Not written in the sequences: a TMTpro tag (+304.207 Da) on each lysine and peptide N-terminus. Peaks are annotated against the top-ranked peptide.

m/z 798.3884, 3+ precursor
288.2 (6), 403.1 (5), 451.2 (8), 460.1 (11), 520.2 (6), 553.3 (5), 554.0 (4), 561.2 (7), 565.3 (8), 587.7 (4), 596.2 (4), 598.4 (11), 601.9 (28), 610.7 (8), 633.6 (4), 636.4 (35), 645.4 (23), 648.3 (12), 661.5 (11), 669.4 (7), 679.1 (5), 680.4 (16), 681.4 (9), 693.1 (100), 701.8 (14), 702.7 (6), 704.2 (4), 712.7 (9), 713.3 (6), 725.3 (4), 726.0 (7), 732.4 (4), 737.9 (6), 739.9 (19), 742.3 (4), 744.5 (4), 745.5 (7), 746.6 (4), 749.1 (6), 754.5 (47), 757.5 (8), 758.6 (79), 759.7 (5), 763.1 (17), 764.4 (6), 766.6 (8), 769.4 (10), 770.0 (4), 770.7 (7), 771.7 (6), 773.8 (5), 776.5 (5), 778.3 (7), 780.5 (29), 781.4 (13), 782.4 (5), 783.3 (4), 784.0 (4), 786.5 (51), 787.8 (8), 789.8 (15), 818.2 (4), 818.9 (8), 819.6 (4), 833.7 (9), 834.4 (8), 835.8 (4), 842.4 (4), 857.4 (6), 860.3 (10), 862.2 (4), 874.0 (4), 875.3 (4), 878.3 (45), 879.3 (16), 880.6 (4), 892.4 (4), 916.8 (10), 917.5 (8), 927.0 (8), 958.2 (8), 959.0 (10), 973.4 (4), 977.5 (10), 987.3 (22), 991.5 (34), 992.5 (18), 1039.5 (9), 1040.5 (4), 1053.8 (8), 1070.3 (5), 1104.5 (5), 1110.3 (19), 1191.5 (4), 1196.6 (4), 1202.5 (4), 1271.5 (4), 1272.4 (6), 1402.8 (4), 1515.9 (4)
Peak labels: 288.2 is y2 +LR, 403.1 is y3 +D, 460.1 is y4 +G, 561.2 is y5 +T, 648.3 is y6 +S, 878.3 is y8 +DD, 991.5 is y9 +I, 1104.5 is y10 +L, 1191.5 is y11 +S, 596.2 is y11 2+, 857.4 is y15 2+, 565.3 is b2 +FL, 680.4 is b3 +D, 892.4 is b5 +PD, 1039.5 is b6 +M[Oxidation], 1202.5 is b7 +Y, 601.9 is b7 2+, 645.4 is b8 2+ +S, 701.8 is b9 2+ +L, 758.6 is b10 2+ +I, 916.8 is b13 2+ +DDS, 1053.8 is b16 2+ +TGD, 1110.3 is b17 2+ +L, 860.3 is y8-H2O, 973.4 is y9-H2O, 1271.5 is b8-H2O, 693.1 is b9-H2O 2+, 681.4 is b3 isotope, 879.3 is y8 isotope, 992.5 is y9 isotope, 1040.5 is b6 isotope
Ranked matches:
#1 FLDPDM[Oxidation]YSLIDDSTGDLR, probability 0.99
Molecular formula: C98[13C]7H162N22[15N]2O37S; Cleavages seen: 14 of 17; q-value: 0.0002; Protein's organism: Mus musculus

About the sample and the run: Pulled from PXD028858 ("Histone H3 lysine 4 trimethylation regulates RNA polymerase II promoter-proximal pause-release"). Organism: Mus musculus. Sample conditions: strain: E14 embryonic stem cells, DPY30-mAID; material: cells; extract: immunoprecipitate; mixed conditions: vehicle (DMSO) 0 h and auxin 8 h; anti-RNA polymerase II and IgG control pull-downs. Proteins were proteolysed with trypsin. MS/MS on Orbitrap Fusion Lumos, fragmentation by CID. Expect fragment mass errors of up to 0.5 m/z.